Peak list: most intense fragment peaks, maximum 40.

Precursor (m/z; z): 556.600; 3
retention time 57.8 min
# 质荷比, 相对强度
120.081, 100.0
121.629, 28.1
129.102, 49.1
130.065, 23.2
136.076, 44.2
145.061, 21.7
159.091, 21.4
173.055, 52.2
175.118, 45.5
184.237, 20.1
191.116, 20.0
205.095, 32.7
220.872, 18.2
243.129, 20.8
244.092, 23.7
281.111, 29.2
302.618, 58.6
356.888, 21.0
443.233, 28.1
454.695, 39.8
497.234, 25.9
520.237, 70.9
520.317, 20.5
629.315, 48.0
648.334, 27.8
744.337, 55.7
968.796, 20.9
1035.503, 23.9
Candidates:
- DGAELFYKDWGNPR (confidence 99%)
Modified residues: none
Bond coverage: 8 of 13
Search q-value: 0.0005
Observed mass: 1666.778 Da
Ions assigned: imm. F 120.081, imm. Y 136.076, a2 145.061, imm. W 159.091, b2 173.055, y1 175.118, b3 244.092, y4 443.233, b9++ 520.237, y5 629.315, y10++ 648.334, y6 744.337, y8 1035.503

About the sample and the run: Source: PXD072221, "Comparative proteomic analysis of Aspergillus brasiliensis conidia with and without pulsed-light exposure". Species sampled: Aspergillus brasiliensis CBS 101740. The sample: strain: CBS 101740; material: conidia; treatment: pulsed light; dose: 1.24 J/cm2. Protease for the digest: trypsin. Spectra from Q Exactive HF.